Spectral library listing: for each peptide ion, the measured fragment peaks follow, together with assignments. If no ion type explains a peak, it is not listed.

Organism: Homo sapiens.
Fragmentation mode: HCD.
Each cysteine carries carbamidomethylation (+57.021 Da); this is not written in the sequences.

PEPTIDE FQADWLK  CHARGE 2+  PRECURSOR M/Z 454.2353
120.080	999	immonium F
129.102	68	y1-H2O
130.086	62	y1-NH3
147.112	90	y1
159.091	213	immonium W
242.184	17	y2-H2O
259.106	91	b2-NH3
260.195	109	y2
272.174	40	int. WL-CO
276.133	89	b2
300.170	19	int. WL
302.112	45	int. DW
315.129	16	int. QAD
371.695	29	y6-H2O 2+
373.149	178	int. ADW
446.274	160	y3
486.236	26	int. ADWL
561.300	44	y4
632.337	258	y5
742.382	22	y6-H2O
743.369	155	y6-NH3
760.395	33	y6
Est. probability: 99%

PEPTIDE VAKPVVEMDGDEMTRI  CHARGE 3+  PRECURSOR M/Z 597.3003
102.055	481	immonium E
104.053	999	immonium M
132.102	82	y1
143.118	434	a2
145.061	65	int. DG-CO
169.134	183	int. PV-CO
171.113	317	b2
173.056	156	int. DG
197.129	261	int. PV
200.140	181	int. AK
201.124	116	int. VE-CO
215.085	60	int. MT-H2O
217.082	58	int. DE-CO
219.080	55	int. MD-CO
229.119	144	int. VE
233.096	68	int. MT
243.080	117	int. EM-H2O
245.077	100	int. DE
247.075	194	int. MD
261.090	50	int. EM
288.083	154	int. DGD
288.203	267	y2
296.197	191	int. PVV
299.208	75	b3
302.099	50	int. GDE
325.224	59	int. KPV
372.225	42	y3-NH3
389.251	620	y3
396.259	46	b4
417.127	46	int. DGDE
419.124	57	int. MDGD
424.293	92	int. KPVV
425.240	281	int. PVVE
467.335	68	a5
495.330	309	b5
520.292	798	y4
556.277	42	int. PVVEM
594.398	422	b6
631.324	164	y5-H2O
649.335	668	y5
671.309	120	int. PVVEMD
723.442	807	b7
746.353	73	y13 2+
764.363	368	y6
803.376	67	y7-H2O
821.385	991	y7
854.484	74	b8
918.401	142	y8-H2O
936.413	971	y8
969.511	55	b9
1049.440	77	y9-H2O
1067.452	303	y9
1141.558	48	b11
1142.563	48	b11 iso1
1178.488	58	y10-H2O
1196.493	63	y10
1197.494	64	y10 iso1
Est. probability: 99%